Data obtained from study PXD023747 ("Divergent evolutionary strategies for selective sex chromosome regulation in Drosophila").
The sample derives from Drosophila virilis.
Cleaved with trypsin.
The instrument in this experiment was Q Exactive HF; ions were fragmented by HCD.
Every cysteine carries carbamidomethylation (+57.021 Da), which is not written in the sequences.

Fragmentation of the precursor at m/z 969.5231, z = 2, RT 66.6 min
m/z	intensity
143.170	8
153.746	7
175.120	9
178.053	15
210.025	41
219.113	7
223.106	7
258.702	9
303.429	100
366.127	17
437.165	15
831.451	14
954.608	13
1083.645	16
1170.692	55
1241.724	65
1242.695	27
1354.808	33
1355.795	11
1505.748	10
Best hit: SYDAFLASESLIKQIPR [0.99]
Theoretical neutral mass: 1937.0258 Da
Precursor error: +3.0 ppm
Cleavages seen: 8 of 16
Protein: Large ribosomal subunit protein uL1 (Dvir\GJ11814, B4LDM3)
Position in protein: 106-122
Species: Drosophila virilis
Measured neutral mass: 1937.032 Da
Fragment assignments:
y_1	175.120
y_8	954.608
y_9	1083.645
y_10	1170.692
y_11	1241.724
y_12	1354.808
b_3	366.127
b_4	437.165
a_2	223.106
int AF	219.113